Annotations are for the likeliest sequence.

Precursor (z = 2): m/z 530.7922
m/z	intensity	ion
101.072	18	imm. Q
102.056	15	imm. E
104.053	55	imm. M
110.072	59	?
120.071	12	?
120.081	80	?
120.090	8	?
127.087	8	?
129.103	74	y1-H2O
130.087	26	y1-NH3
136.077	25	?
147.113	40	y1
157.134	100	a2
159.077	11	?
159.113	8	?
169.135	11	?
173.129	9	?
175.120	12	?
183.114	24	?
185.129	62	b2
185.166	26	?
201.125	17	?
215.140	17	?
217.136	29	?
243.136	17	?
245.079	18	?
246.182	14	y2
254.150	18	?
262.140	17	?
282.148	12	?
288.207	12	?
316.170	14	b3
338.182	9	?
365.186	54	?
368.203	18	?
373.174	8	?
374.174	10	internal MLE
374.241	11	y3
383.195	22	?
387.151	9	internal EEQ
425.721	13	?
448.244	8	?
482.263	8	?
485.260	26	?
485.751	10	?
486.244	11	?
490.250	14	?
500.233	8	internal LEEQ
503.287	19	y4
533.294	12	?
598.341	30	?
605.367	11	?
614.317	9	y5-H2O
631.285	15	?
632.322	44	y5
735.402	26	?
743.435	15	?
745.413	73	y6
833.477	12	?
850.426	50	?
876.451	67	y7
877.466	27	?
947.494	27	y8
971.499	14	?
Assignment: LAMLEEQVK
Reliability: very strong
Monoisotopic mass: 1059.5634 Da; Precursor error: +6.0 ppm; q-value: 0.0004; Observed mass: 1059.570 Da; Termini: one end was not made by the enzyme; Residues the ladder does not order: none

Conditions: Origin (species): Saccharomyces cerevisiae. Experimental condition: material: mitochondria; genotype: wild type; method: Orbitrap Exploris 480, DDA positive mode. Proteolysis was carried out with trypsin. The experiment used HCD for fragmentation.